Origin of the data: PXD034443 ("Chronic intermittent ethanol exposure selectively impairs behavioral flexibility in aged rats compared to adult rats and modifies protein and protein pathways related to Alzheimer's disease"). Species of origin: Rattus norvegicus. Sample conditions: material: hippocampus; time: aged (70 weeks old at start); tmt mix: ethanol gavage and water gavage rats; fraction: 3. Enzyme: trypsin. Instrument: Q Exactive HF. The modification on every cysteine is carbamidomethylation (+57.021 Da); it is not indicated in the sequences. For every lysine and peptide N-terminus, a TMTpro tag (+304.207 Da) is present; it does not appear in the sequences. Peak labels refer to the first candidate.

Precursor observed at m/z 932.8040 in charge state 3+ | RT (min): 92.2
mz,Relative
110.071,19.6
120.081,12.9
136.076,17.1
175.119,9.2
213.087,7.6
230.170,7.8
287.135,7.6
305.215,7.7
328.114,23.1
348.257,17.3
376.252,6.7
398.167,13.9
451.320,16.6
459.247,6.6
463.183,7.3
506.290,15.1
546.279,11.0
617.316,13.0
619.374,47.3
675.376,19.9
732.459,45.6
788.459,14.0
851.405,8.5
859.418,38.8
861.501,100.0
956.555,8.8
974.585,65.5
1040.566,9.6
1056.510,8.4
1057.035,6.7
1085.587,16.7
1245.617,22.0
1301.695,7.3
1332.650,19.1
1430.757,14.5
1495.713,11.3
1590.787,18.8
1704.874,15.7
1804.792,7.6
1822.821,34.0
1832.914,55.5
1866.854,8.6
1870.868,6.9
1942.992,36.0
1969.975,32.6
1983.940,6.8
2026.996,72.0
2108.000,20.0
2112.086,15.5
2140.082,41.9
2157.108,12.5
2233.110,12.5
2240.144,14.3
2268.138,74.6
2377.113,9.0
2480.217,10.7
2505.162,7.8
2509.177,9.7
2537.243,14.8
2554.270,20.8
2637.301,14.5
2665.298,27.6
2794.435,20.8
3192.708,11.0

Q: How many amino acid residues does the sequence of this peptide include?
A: Its length is 21 residues.

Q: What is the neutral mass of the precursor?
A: 2795.390 Da [(m/z − 1.00728) × 3].

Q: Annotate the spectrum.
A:
y1: 175.119
y3: 459.247
y4: 546.279
y5: 617.316
y7: 859.418
y9: 1085.587
y10: 1245.617
y11: 1332.650
y12: 1495.713
y15: 1822.821
b2: 506.290
b3: 619.374
b4: 732.459
b5: 861.501
b6: 974.585
b9: 1301.695
b17-H2O: 2233.110
int. PD: 213.087
int. QAS: 287.135
int. PDD: 328.114
immonium H: 110.071
immonium F: 120.081
immonium Y: 136.076
tag ion: 305.215

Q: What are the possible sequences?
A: NSLIELPDDYSCLLNQASHFR
ID confidence: 99%
Close rivals: none in contention

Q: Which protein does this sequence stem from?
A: E3 ubiquitin-protein ligase (Ubr1, D5MTG9), residues 1600 to 1620; number of other genes with the same peptide: 1.

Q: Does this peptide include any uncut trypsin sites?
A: Count: 0.

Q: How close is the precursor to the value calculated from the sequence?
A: From the calculated m/z, 932.8030, an error of +1.0 ppm follows.

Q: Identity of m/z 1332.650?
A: Ion: y11. m/z: 1332.650. Corresponds to the last 11 residues (SCLLNQASHFR), charge 1+.